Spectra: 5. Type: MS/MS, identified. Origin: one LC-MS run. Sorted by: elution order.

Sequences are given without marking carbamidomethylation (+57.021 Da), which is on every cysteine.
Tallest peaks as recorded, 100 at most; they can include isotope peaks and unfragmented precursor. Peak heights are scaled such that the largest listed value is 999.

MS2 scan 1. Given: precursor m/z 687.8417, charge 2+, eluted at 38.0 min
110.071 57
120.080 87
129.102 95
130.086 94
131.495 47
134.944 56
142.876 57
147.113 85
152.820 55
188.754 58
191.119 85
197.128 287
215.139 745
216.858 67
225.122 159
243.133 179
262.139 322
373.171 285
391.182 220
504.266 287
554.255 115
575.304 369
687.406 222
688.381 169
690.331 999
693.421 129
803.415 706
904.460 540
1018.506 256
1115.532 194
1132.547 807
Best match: EINNTIDAIEDK (confidence 99%)
Mods: none
Chemical formula: C57H95N15O24
Precursor error: +1.0 ppm
Intensity explained: 82%
Measured neutral mass: 1373.669 Da
Order not shown by the fragments: E1-I2
Ions assigned:
  147.113 y1
  262.139 y2
  391.182 y3
  504.266 y4
  575.304 y5
  690.331 y6
  803.415 y7
  904.460 y8
  1018.506 y9
  1132.547 y10
  243.133 b2
  129.102 y1-H2O
  130.086 y1-NH3
  373.171 y3-H2O
  1115.532 y10-NH3
  225.122 b2-H2O
  554.255 b5-H2O
  215.139 a2

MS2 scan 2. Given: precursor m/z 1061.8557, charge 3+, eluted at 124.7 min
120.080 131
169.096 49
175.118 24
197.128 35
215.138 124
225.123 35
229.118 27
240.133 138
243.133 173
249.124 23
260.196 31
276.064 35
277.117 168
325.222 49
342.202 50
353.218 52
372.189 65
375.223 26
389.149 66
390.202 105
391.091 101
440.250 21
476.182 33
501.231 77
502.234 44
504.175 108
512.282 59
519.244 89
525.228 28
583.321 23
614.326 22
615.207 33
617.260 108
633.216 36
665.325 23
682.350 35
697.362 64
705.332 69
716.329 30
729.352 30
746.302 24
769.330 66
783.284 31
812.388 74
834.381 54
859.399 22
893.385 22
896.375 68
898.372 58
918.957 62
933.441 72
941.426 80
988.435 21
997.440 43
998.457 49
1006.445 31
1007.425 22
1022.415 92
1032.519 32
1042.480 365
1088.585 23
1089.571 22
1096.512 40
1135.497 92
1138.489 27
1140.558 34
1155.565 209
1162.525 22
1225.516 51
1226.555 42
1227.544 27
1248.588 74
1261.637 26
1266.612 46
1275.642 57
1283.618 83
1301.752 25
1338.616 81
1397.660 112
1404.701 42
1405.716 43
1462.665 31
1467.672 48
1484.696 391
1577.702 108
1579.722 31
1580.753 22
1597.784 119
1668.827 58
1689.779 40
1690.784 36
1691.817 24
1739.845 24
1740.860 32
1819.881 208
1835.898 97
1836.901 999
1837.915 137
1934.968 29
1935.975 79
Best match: ELFELDCDILVPAAISNQITEDNAHDIK (confidence 99%)
Mods: only the fixed ones
Chemical formula: C138H219N35O49S
Precursor error: +0.3 ppm
Intensity explained: 72%
Protein match: NAD-specific glutamate dehydrogenase (gluD, Q99VD0)
Measured neutral mass: 3182.545 Da
Order not shown by the fragments: E1-L2, L5-D8, I27-K28
Ions assigned:
  260.196 y2
  375.223 y3
  512.282 y4
  583.321 y5
  697.362 y6
  812.388 y7
  941.426 y8
  1042.480 y9
  1155.565 y10
  1283.618 y11
  1397.660 y12
  1484.696 y13
  1597.784 y14
  1668.827 y15
  1739.845 y16
  1836.901 y17
  918.957 y17++
  1935.975 y18
  243.133 b2
  390.202 b3
  519.244 b4
  1022.415 b8
  1135.497 b9
  1248.588 b10
  1467.672 y13-NH3
  1580.753 y14-NH3
  1819.881 y17-NH3
  225.123 b2-H2O
  372.189 b3-H2O
  501.231 b4-H2O
  729.352 b6-H2O
  215.138 a2
  169.096 int(PA)
  197.128 int(VP)
  229.118 int(LD)
  240.133 int(PAA)
  249.124 int(FE-CO)
  276.064 int(DC)
  277.117 int(FE)
  342.202 int(DIL)
  353.218 int(PAAI)
  389.149 int(LDC)
  391.091 int(DCD)
  440.250 int(PAAIS)
  502.234 int(CDIL)
  504.175 int(LDCD)
  120.080 Imm-F
  1740.860 y16 iso1
  1837.915 y17 iso1

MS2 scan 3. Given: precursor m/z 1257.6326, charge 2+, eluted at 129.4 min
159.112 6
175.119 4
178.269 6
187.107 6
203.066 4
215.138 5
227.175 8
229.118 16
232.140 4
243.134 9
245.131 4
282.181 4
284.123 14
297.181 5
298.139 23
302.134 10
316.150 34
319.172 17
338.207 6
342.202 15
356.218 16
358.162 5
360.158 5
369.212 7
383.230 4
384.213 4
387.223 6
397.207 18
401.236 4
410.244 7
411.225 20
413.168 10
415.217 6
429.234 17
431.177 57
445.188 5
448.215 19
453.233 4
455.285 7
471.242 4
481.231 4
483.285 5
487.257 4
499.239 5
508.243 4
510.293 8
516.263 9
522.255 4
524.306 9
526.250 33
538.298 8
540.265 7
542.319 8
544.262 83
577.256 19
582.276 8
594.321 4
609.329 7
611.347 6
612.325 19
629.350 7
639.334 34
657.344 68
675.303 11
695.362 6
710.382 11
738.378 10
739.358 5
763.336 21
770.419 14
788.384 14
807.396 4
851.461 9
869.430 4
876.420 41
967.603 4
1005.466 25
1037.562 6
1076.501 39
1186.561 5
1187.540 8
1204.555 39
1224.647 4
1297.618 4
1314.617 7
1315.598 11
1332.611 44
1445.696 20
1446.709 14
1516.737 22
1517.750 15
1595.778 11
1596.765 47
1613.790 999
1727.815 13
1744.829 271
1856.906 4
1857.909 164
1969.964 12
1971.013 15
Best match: IDSVEILMPALQQAELWEESGR (confidence 99%)
Mods: none
Chemical formula: C110H176N28O37S
Precursor error: +1.4 ppm
Intensity explained: 89%
Protein match: Proline--tRNA ligase (proS, Q99UK9)
Measured neutral mass: 2513.251 Da
Order not shown by the fragments: I1-D2
Ions assigned:
  175.119 y1
  232.140 y2
  319.172 y3
  448.215 y4
  577.256 y5
  763.336 y6
  876.420 y7
  1005.466 y8
  1076.501 y9
  1204.555 y10
  1332.611 y11
  1445.696 y12
  1516.737 y13
  1613.790 y14
  807.396 y14++
  1744.829 y15
  1857.909 y16
  1971.013 y17
  229.118 b2
  316.150 b3
  415.217 b4
  544.262 b5
  657.344 b6
  1187.540 y10-NH3
  1314.617 y11-H2O
  1315.598 y11-NH3
  1595.778 y14-H2O
  1596.765 y14-NH3
  1727.815 y15-NH3
  298.139 b3-H2O
  397.207 b4-H2O
  526.250 b5-H2O
  639.334 b6-H2O
  387.223 a4
  516.263 a5
  629.350 a6
  159.112 int(SV-CO)
  187.107 int(SV)
  203.066 int(DS)
  215.138 int(EI-CO)
  227.175 int(IL)
  243.134 int(EI)
  245.131 int(LM)
  282.181 int(PAL)
  284.123 int(DSV-H2O)
  302.134 int(DSV)
  338.207 int(EIL-H2O)
  342.202 int(VEI)
  356.218 int(EIL)
  429.234 int(SVEI)
  431.177 int(DSVE)
  455.285 int(VEIL)
  487.257 int(EILM)
  538.298 int(PALQQ)
  1446.709 y12 iso1
  1517.750 y13 iso1

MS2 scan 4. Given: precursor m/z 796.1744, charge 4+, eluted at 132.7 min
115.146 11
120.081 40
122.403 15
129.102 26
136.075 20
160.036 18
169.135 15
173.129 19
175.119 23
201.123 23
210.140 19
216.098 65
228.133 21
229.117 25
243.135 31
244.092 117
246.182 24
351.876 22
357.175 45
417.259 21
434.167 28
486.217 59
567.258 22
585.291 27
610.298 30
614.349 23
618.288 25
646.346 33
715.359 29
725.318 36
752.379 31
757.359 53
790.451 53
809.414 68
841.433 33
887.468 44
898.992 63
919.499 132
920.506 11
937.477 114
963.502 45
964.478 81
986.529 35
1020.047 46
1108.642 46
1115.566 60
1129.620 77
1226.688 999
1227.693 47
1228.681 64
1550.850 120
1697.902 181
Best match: FGNDIAGVIVEPVAGNM[Oxidation]GVVPPIEGFLQGLR (confidence 90%)
Mods: oxidation on M17
Chemical formula: C144H229N37O42S
Precursor error: +1.4 ppm
Intensity explained: 51%
Measured neutral mass: 3180.668 Da
Order not shown by the fragments: F1-D4, I5-A6, G7-I9, P12-V20, P21-I23, G25-L30
Ions assigned:
  175.119 y1
  790.451 y7
  919.499 y8
  1226.688 y11
  434.167 b4
  618.288 b6
  887.468 b9
  986.529 b10
  1115.566 b11
  757.359 b8-NH3
  201.123 int(DI-CO)
  228.133 int(AGV)
  229.117 int(DI)
  243.135 int(IE)
  357.175 int(DIAG)
  120.081 Imm-F
  920.506 y8 iso1
  1227.693 y11 iso1

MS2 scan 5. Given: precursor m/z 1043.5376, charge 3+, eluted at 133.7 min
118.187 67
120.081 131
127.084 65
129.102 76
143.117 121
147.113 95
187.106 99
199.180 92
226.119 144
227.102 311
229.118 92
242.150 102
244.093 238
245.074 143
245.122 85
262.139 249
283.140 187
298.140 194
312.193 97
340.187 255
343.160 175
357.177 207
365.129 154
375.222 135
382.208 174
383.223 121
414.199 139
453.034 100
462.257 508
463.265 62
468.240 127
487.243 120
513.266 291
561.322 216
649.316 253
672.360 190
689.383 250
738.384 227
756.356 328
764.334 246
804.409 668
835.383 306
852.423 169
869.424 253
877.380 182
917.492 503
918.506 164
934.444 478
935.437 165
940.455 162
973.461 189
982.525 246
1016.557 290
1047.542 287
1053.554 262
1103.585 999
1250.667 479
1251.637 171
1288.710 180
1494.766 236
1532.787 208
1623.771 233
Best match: CGFIDGNILIPQGVINELQIVADSNDSVK (confidence 90%)
Mods: only the fixed ones
Chemical formula: C136H222N36O46S
Precursor error: +1.6 ppm
Intensity explained: 17%
Measured neutral mass: 3127.591 Da
Order not shown by the fragments: C1-F3, I4-I8, L9-Q19, S24-V28
Ions assigned:
  147.113 y1
  649.316 y6
  764.334 y7
  835.383 y8
  934.444 y9
  1047.542 y10
  365.129 b3
  877.380 b8
  129.102 y1-H2O
  973.461 b9-NH3
  120.081 Imm-F

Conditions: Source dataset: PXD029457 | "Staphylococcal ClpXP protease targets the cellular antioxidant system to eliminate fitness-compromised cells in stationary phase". Species sampled: Staphylococcus aureus. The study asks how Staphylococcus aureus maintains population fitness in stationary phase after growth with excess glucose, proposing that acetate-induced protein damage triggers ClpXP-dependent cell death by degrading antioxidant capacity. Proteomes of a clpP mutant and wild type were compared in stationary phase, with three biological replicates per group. Proteins were subjected to digestion with trypsin. The experiment used Orbitrap Fusion Lumos as its mass spectrometer.